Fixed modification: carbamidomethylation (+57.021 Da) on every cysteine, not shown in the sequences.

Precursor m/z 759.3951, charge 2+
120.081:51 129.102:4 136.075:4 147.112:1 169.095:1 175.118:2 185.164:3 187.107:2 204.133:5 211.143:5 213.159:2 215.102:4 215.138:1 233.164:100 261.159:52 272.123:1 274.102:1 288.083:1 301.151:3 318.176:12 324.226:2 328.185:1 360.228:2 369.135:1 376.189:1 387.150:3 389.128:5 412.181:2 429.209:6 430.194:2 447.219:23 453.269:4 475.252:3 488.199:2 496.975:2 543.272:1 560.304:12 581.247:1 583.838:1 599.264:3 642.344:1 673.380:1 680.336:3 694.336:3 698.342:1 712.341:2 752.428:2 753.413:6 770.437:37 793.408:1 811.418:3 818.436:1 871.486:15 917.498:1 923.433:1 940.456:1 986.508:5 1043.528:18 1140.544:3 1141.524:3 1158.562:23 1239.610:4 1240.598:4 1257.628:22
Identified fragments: 147.112 [y1 +K] | 204.133 [y2 +G] | 318.176 [y3 +N] | 447.219 [y4 +E] | 560.304 [y5 +I] | 673.380 [y6 +L] | 770.437 [y7 +P] | 871.486 [y8 +T] | 986.508 [y9 +D] | 1043.528 [y10 +G] | 1158.562 [y11 +D] | 1257.628 [y12 +V] | 261.159 [b2 +FI] | 360.228 [b3 +V] | 475.252 [b4 +D] | 129.102 [y1-H2O] | 187.107 [y2-NH3] | 301.151 [y3-NH3] | 429.209 [y4-H2O] | 430.194 [y4-NH3] | 543.272 [y5-NH3] | 752.428 [y7-H2O] | 753.413 [y7-NH3] | 1140.544 [y11-H2O] | 1141.524 [y11-NH3] | 1239.610 [y12-H2O] | 1240.598 [y12-NH3] | 233.164 [a2] | 185.164 [int IV-CO] | 211.143 [int PL] | 213.159 [int IV] | 215.102 [int VD] | 272.123 [int VDG] | 274.102 [int GDT] | 288.083 [int DGD] | 324.226 [int PLI] | 328.185 [int IVD] | 387.150 [int VDGD] | 389.128 [int DGDT] | 453.269 [int PLIE] | 120.081 [imm(F)]
Putative IDs:
1. FIVDGDTPLIENGK [99%]
Calculated mass: 1516.7773 Da
Error: -1.1 ppm
Cleavages seen: 12 of 13
Protein match: Unconventional myosin-Id (Myo1d, Q5SYD0)
Organism: Mus musculus
Order taken from the database: F1-I2

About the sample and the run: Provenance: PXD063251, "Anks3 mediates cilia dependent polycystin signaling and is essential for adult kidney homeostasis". The origin of the sample is Mus musculus. The sample: strain: Pkd1 flox/flox; Pax8rtTA; TetOCre; material: primary kidney cell culture; extract: anti-Anks3 immunoprecipitate, 75 kDa gel band. Proteins were digested with trypsin. Note that the instrument was Q Exactive Plus.